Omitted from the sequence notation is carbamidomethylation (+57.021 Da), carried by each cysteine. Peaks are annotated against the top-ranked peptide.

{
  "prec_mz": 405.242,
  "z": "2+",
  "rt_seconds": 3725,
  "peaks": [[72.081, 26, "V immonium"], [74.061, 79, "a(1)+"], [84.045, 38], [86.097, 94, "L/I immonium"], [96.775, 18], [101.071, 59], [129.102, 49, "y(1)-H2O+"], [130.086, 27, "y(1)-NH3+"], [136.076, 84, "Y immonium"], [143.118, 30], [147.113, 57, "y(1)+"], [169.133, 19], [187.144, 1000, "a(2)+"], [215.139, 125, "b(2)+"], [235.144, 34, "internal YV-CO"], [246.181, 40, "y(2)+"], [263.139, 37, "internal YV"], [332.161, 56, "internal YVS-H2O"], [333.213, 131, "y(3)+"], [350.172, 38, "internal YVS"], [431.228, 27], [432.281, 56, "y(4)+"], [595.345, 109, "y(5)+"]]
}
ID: TLYVSVK
P(correct): 0.99
Mods: none | Chemical formula: C38H64N8O11 | Bond coverage: 5 of 6 | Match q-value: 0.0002 | Organism: Escherichia coli | Measured neutral mass: 808.469 Da | Residues the ladder does not order: T1-L2

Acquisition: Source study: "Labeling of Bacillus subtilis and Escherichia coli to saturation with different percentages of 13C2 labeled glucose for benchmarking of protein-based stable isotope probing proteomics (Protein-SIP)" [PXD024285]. Species listed for the study: Escherichia coli and Bacillus subtilis subsp. subtilis 6051-HGW. Conditions of this sample: strain: K12; material: cells; medium: M9 minimal medium with glucose; treatment: glucose-2-13C labeling; dose: 0% 13C2 glucose (natural abundance). Enzyme used for proteolysis: trypsin. Instrument: Q Exactive Plus, HCD.